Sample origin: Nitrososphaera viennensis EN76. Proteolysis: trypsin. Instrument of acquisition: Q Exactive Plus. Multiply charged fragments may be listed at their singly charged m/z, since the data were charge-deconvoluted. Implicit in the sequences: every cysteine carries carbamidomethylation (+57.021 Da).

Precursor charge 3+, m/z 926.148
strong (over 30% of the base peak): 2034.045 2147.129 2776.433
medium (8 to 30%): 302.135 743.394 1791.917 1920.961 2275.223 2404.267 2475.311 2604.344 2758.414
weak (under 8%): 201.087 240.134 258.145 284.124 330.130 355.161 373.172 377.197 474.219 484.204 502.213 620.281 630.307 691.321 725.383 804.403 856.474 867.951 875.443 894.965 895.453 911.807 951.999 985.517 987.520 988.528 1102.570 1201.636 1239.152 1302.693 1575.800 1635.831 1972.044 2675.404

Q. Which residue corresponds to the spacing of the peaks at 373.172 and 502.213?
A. Delta = 129.041; match: glutamate (E) (residue mass 129.043).

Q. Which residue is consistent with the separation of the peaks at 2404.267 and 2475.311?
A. A gap of 71.044 fits alanine (A), residue mass 71.037.

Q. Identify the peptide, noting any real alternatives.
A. TAEAEKLLEGVYRDVNIALANEMAR (high, 99%)

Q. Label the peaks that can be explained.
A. internal-AE 201.087 | internal-EK-H2O 240.134 | internal-EK 258.145 | b3-H2O+ 284.124 | b3+ 302.135 | internal-EAE 330.130 | b4-H2O+ 355.161 | b4+ 373.172 | y3+ 377.197 | a5+ 474.219 | b5-H2O+ 484.204 | b5+ 502.213 | y5+ 620.281 | b6+ 630.307 | y6+ 691.321 | b7-H2O+ 725.383 | b7+ 743.394 | y7+ 804.403 | b8+ 856.474 | y15++ 867.951 | y8+ 875.443 | b16++ 894.965 | b9+ 985.517 | y9+ 988.528 | y10+ 1102.570 | y11+ 1201.636 | b14+ 1575.800 | y14+ 1635.831 | y16+ 1791.917 | y17+ 1920.961 | y18+ 2034.045 | y19+ 2147.129 | y20+ 2275.223 | y21+ 2404.267 | y22+ 2475.311 | y23+ 2604.344 | y24+ 2675.404 | precursor+ 2776.433